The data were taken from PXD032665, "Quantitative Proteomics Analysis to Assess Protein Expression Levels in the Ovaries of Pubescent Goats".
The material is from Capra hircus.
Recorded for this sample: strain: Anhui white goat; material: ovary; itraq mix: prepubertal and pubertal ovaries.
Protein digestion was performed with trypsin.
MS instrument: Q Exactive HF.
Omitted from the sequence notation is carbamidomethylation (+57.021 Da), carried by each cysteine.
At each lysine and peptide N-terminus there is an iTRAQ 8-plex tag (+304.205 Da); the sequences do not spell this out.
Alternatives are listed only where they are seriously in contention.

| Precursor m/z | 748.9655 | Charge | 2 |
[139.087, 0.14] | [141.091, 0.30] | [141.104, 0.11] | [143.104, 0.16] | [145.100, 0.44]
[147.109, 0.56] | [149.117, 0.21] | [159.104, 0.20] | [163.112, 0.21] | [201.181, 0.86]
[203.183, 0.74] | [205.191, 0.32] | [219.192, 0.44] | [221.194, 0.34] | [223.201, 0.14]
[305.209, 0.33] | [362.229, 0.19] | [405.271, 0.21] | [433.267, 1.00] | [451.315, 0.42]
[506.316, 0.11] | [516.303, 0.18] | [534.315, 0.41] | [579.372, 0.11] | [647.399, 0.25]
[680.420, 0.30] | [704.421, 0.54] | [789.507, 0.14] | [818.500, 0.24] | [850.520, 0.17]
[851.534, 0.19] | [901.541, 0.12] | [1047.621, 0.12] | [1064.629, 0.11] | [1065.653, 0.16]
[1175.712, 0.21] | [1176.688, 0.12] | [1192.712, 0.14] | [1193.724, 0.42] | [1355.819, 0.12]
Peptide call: QTLGITQK, 99%
Molecular formula: C52[13C]14H117N17[15N]2O19
Calculated monoisotopic mass: 1495.9184 Da
Precursor error: -1.3 ppm
Explained intensity: 36%
Cleavages seen: 7 of 7
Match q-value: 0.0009
Precursor neutral mass: 1495.916 Da
Stretches of unproven order: none
Fragment assignments: 451.32 is y1 +K, 579.37 is y2 +Q, 680.42 is y3 +T, 850.52 is y5 +GI, 433.27 is b1 +Q, 534.32 is b2 +T, 647.40 is b3 +L, 704.42 is b4 +G, 1047.62 is y7-17, 516.30 is b2-18, 405.27 is a1, 506.32 is a2, 305.21 is cleaved tag